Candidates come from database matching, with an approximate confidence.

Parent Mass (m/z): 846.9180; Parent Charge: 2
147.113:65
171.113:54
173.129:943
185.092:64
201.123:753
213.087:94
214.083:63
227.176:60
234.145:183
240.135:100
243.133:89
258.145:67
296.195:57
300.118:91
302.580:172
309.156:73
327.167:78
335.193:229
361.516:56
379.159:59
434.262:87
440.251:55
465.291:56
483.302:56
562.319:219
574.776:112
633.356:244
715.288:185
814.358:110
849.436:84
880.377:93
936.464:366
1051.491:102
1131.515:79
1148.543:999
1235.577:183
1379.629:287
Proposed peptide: SLLGSSPDSSEAQVTSK - confident
Mods: none; Precursor error: +0.0 ppm; Cleavages seen: 13 of 16; From protein: Cleft lip and palate transmembrane protein 1 (KK1_008695, A0A151TQZ7); Residues: 169-185; Organism: Cajanus cajan
Identified fragments: 147.113 -> y1, 171.113 -> int. LG, 173.129 -> a2, 185.092 -> int. SP, 201.123 -> b2, 213.087 -> int. PD, 227.176 -> int. LL, 234.145 -> y2, 240.135 -> int. LGS-H2O, 258.145 -> int. LGS, 296.195 -> b3-H2O, 300.118 -> int. SPD, 335.193 -> y3, 434.262 -> y4, 440.251 -> b5-H2O, 562.319 -> y5, 574.776 -> y11++, 633.356 -> y6, 849.436 -> y8, 936.464 -> y9, 1051.491 -> y10, 1131.515 -> b12, 1148.543 -> y11, 1235.577 -> y12, 1379.629 -> y14

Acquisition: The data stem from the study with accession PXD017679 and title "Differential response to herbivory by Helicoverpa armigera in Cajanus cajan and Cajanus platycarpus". Organism: Cajanus cajan. Sample conditions: material: leaf. Digestion protease: trypsin. The instrument used was Q Exactive HF.